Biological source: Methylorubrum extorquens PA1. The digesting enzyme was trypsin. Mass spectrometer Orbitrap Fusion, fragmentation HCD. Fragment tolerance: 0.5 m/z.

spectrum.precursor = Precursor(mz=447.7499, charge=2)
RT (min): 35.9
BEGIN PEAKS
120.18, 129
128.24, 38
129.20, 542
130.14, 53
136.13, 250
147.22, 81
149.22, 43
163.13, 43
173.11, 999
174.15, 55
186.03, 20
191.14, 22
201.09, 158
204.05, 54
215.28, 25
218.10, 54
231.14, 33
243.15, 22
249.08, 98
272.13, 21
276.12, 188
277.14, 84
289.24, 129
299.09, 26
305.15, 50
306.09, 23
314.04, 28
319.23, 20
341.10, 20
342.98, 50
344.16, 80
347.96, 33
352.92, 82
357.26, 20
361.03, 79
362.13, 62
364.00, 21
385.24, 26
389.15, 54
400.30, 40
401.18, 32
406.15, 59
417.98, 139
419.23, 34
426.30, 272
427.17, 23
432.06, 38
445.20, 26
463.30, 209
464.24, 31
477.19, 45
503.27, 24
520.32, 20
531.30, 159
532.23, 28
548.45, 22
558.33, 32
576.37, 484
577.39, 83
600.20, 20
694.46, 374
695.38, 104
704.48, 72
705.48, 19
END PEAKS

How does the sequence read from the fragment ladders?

At charge 2+, a precursor m/z of 447.7499 gives a neutral mass of 893.485 Da.

Here is the y series, read from the C-terminus and starting from water plus a proton (19.018):
y1 147.22: +128.20 = K/Q
y2 218.10: +70.88 = A
y3 289.24: +71.14 = A
y5 531.30: +242.06 = a gap consistent with E + L/I, or K/Q + N
y6 694.46: +163.16 = Y
Step from the final y ion to the whole peptide (MH+): 200.03 = a gap consistent with A + E, or L/I + S, or T + V

The b ions, taken from the N-terminus, build up from a proton (1.007):
b2 201.09: +200.08 = a gap consistent with A + E, or L/I + S, or T + V
b4 477.19: +276.10 = a gap consistent with E + F, or E + M(+15.99), or L/I + Y

Across the two ladders, b 477.19 to the complement of y 531.30: 112.99 = L/I
Across the two ladders, b 477.19 to the complement of y 289.24: 129.07 = E

That gives <gap 200.08>YLEAA(K/Q); these steps do not settle the rest. Any L could be I.

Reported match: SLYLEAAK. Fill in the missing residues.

200.08: SL, 200.116 by calculation
Whole peptide: calculated 893.486 Da, measured 893.485.

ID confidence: near certain
Identified fragments:
129.20,y1-H2O
136.13,immonium Y
147.22,y1
173.11,a2
201.09,b2
218.10,y2
272.13,y3-NH3
289.24,y3
400.30,y4-H2O
477.19,b4
531.30,y5
532.23,y5 M+1
694.46,y6
695.38,y6 M+1